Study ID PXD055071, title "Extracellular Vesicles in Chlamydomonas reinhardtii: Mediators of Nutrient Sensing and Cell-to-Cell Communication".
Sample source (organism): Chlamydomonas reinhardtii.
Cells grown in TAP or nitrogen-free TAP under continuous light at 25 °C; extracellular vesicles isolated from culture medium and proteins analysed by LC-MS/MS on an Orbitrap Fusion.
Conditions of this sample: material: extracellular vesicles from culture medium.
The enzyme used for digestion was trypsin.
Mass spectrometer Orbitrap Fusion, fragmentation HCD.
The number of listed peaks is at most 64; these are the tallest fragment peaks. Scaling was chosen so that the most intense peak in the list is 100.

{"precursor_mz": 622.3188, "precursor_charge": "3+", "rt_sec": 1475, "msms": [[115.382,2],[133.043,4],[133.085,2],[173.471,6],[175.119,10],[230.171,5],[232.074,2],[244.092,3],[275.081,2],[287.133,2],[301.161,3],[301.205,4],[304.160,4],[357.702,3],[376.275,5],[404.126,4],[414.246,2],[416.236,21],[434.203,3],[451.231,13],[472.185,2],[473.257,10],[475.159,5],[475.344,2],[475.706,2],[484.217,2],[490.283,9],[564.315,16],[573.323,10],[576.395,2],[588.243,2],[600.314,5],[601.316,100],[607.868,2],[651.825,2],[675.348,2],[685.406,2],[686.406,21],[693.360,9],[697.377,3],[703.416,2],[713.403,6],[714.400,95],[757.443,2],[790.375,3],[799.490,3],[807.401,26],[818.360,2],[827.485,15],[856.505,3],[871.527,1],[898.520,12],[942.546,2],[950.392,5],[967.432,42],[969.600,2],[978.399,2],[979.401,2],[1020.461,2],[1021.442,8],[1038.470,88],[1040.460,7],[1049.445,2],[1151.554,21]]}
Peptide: [+229.1629]-AN[+0.9840]GQIIAC[+57.0215]NEIFER
Confidence: 0.99
Also possible: none
Modified residues: a TMT 6/10/11-plex tag on the N-terminus, deamidation on N2 and carbamidomethylation on C8; Elemental formula: C77[13C]4H130N21[15N]O26S; Error: -0.3 ppm; Share of listed intensity explained: 87%; Cleavages seen: 13 of 13; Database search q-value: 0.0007; Protein: 60S ribosomal protein L18a (CHLRE_01g047750v5, A8HN50); Residues: 59-72; Taxon: Chlamydomonas reinhardtii
Peak assignments:
- 175.119: y1
- 304.160: y2
- 451.231: y3
- 564.315: y4
- 693.360: y5
- 807.401: y6
- 967.432: y7
- 484.217: y7^2+
- 1038.470: y8
- 1151.554: y9
- 301.205: b1
- 416.236: b2
- 473.257: b3
- 601.316: b4
- 714.400: b5
- 827.485: b6
- 898.520: b7
- 287.133: y2-NH3
- 434.203: y3-NH3
- 675.348: y5-H2O
- 790.375: y6-NH3
- 475.706: y7-NH3^2+
- 1020.461: y8-H2O
- 1021.442: y8-NH3
- 697.377: b5-NH3
- 573.323: a4
- 686.406: a5
- 799.490: a6
- 232.074: internal AC[+57.0215]
- 244.092: internal NE
- 275.081: internal C[+57.0215]N
- 404.126: internal C[+57.0215]NE
- 475.159: internal AC[+57.0215]NE
- 133.043: imm C(cam)
- 230.171: cleaved tag